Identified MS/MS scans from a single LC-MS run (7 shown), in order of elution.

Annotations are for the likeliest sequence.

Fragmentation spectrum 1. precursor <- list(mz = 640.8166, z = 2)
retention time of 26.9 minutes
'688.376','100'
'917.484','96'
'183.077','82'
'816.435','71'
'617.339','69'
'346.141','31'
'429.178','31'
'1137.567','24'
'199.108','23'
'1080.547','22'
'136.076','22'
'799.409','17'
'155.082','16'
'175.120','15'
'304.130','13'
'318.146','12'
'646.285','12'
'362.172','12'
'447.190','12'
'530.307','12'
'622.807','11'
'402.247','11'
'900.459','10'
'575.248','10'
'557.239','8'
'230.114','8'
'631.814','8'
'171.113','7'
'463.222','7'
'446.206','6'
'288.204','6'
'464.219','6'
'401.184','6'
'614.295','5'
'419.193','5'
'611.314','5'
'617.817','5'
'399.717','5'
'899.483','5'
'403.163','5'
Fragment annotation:
mz,ion
175.120,y1
288.204,y2
402.247,y3
530.307,y4
617.339,y5
688.376,y6
816.435,y7
917.484,y8
1080.547,y9
1137.567,y10
799.409,y7-NH3
399.717,y7-H2O++
900.459,y8-NH3
183.077,b2-H2O
346.141,b3-H2O
447.190,b4-H2O
575.248,b5-H2O
646.285,b6-H2O
631.814,parent-H2O++
230.114,internal TQ
464.219,internal YTQA
136.076,imm Y
What it could be:
* [Acetyl]-TGYTQASQNIR - 0.99
Precursor error: +2.3 ppm; Protein: Pancreatic triacylglycerol lipase (PNLIP, P16233)

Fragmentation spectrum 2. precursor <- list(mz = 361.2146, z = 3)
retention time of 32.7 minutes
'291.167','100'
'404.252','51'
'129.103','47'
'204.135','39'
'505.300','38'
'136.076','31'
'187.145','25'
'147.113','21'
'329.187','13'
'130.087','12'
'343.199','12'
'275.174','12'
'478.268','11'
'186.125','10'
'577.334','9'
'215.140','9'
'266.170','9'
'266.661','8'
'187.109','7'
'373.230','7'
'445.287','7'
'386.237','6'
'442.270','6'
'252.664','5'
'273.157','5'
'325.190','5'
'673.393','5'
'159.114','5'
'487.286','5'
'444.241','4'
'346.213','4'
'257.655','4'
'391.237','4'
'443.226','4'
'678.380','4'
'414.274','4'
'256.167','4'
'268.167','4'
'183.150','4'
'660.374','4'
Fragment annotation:
mz,ion
147.113,y1
204.135,y2
291.167,y3
404.252,y4
505.300,y5
391.237,b3
478.268,b4
577.334,b5
678.380,b6
129.103,y1-H2O
130.087,y1-NH3
186.125,y2-H2O
187.109,y2-NH3
273.157,y3-H2O
386.237,y4-H2O
487.286,y5-H2O
673.393,y7-H2O
660.374,b6-H2O
187.145,internal TL-CO
215.140,internal TL
414.274,internal KVSV
136.076,imm Y
What it could be:
* YKVSVTLSGK - 0.99
Precursor error: +3.7 ppm; Protein: Pancreatic triacylglycerol lipase (PNLIP, P16233)

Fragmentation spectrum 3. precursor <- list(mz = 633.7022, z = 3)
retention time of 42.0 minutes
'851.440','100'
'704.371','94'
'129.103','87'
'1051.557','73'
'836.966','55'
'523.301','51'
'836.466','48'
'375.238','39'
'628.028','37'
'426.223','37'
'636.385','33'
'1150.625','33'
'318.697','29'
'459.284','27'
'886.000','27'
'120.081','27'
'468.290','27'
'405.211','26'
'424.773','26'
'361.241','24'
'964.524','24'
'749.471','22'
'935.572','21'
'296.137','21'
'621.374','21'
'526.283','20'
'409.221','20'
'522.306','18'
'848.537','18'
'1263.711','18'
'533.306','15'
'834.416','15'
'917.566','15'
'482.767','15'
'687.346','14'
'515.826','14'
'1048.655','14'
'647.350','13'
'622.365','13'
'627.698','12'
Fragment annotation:
mz,ion
405.211,y4
533.306,y5
647.350,y6
704.371,y7
851.440,y8
426.223,y8++
964.524,y9
482.767,y9++
1051.557,y10
526.283,y10++
1150.625,y11
1263.711,y12
836.466,y16++
886.000,y17++
523.301,b5
636.385,b6
318.697,b6++
749.471,b7
375.238,b7++
848.537,b8
424.773,b8++
935.572,b9
468.290,b9++
1048.655,b10
129.103,y1-H2O
687.346,y7-NH3
834.416,y8-NH3
917.566,b9-H2O
459.284,b9-H2O++
515.826,b10-H2O++
627.698,parent-H2O+++
628.028,parent-NH3+++
296.137,internal TGH
409.221,internal TGHI
120.081,imm F
836.966,y16++ 13C
What it could be:
* KVTGHILVSLFGNKGNSK - 0.99
Precursor error: +5.8 ppm; Protein: Pancreatic triacylglycerol lipase (PNLIP, P16233)

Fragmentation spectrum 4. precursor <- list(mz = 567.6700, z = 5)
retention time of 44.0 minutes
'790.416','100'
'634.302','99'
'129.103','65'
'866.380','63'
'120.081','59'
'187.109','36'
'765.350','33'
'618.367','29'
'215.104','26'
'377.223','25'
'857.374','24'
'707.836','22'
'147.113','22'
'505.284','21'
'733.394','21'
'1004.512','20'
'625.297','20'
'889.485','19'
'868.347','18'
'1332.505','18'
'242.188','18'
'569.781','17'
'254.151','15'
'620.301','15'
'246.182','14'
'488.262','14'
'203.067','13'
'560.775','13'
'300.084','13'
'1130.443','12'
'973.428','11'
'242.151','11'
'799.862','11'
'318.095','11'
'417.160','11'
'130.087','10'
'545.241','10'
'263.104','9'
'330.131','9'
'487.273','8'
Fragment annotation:
mz,ion
147.113,y1
246.182,y2
377.223,y3
505.284,y4
618.367,y5
733.394,y6
790.416,y7
889.485,y8
1004.512,y9
569.781,b11++
634.302,b12++
707.836,b13++
765.350,b14++
866.380,b16++
973.428,b18++
129.103,y1-H2O
130.087,y1-NH3
487.273,y4-H2O
254.151,b3-H2O
560.775,b11-H2O++
625.297,b12-H2O++
799.862,b15-H2O++
857.374,b16-H2O++
187.109,internal DV-CO
203.067,internal DS
215.104,internal DV
242.151,internal LQ
242.188,internal LK
263.104,internal FD
300.084,internal DSD-H2O
318.095,internal DSD
330.131,internal DVD
417.160,internal DSDV
120.081,imm F
What it could be:
* GTLKPDSTHSNEFDSDVDVGDLQMVK - 0.99
Precursor error: +2.1 ppm; Protein: Pancreatic triacylglycerol lipase (PNLIP, P16233)

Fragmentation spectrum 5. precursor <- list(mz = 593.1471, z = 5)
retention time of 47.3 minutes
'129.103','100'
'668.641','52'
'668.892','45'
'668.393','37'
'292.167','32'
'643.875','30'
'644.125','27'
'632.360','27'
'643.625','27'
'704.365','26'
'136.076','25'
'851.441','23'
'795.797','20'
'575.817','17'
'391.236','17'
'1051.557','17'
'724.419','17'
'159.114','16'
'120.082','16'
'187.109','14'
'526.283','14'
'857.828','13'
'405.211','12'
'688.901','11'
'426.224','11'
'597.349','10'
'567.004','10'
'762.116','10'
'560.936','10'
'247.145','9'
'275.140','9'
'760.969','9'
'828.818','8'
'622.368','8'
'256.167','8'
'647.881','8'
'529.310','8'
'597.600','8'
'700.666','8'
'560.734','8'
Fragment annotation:
mz,ion
405.211,y4
704.365,y7
851.441,y8
426.224,y8++
1051.557,y10
526.283,y10++
575.817,y11++
632.360,y12++
688.901,y13++
724.419,y21+++
762.116,y22+++
795.797,y23+++
828.818,y24+++
857.828,y25+++
292.167,b2
391.236,b3
529.310,b15+++
567.004,b16+++
129.103,y1-H2O
275.140,b2-NH3
159.114,internal VS-CO
187.109,internal VS
120.082,imm F
136.076,imm Y
What it could be:
* YKVSVTLSGKKVTGHILVSLFGNKGNSK - 0.90
Precursor error: +6.1 ppm; Protein: Pancreatic triacylglycerol lipase (PNLIP, P16233)

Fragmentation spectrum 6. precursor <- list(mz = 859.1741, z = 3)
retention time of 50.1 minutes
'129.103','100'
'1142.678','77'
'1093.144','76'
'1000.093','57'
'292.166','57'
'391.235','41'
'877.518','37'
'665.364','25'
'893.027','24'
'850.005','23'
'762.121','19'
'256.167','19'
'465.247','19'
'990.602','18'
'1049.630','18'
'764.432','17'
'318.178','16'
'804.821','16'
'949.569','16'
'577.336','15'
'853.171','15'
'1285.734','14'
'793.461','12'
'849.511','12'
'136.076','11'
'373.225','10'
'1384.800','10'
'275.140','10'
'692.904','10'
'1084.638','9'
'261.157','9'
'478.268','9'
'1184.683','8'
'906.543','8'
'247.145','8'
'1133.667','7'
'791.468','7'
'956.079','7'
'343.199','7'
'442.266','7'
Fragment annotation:
mz,ion
261.157,y2
318.178,y3
465.247,y4
665.364,y6
764.432,y7
877.518,y8
990.602,y9
1184.683,y11
1285.734,y12
1384.800,y13
692.904,y13++
849.511,y16++
893.027,y17++
949.569,y18++
1000.093,y19++
1049.630,y20++
1093.144,y21++
1142.678,y22++
762.121,y22+++
804.821,y23+++
292.166,b2
391.235,b3
478.268,b4
577.336,b5
791.468,b7
793.461,b15++
850.005,b16++
906.543,b17++
956.079,b18++
129.103,y1-H2O
1084.638,y21-NH3++
1133.667,y22-H2O++
275.140,b2-NH3
373.225,b3-H2O
853.171,parent-H2O+++
136.076,imm Y
What it could be:
* YKVSVTLSGKKVTGHILVSLFGNK - 0.99
Precursor error: +4.2 ppm; Protein: Pancreatic triacylglycerol lipase (PNLIP, P16233)

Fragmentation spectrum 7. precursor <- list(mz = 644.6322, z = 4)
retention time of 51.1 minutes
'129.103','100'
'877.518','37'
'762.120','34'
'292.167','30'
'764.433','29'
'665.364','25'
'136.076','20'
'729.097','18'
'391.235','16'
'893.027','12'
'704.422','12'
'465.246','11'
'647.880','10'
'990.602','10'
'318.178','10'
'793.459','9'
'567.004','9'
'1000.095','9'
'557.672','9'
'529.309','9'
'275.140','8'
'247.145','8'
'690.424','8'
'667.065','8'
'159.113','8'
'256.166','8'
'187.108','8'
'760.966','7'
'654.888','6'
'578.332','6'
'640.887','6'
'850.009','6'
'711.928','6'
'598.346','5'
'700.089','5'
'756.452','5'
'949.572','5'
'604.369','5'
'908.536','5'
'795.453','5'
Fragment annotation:
mz,ion
318.178,y3
465.246,y4
578.332,y5
665.364,y6
764.433,y7
877.518,y8
990.602,y9
893.027,y17++
949.572,y18++
1000.095,y19++
667.065,y19+++
700.089,y20+++
729.097,y21+++
762.120,y22+++
292.167,b2
391.235,b3
793.459,b15++
529.309,b15+++
850.009,b16++
567.004,b16+++
704.422,b20+++
129.103,y1-H2O
275.140,b2-NH3
159.113,internal VS-CO
187.108,internal VS
136.076,imm Y
What it could be:
* YKVSVTLSGKKVTGHILVSLFGNK - 0.99
Precursor error: +3.9 ppm; Protein: Pancreatic triacylglycerol lipase (PNLIP, P16233)

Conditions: The sample comes from Homo sapiens. The peptides result from digestion with trypsin. The technique used to fragment the peptides was HCD.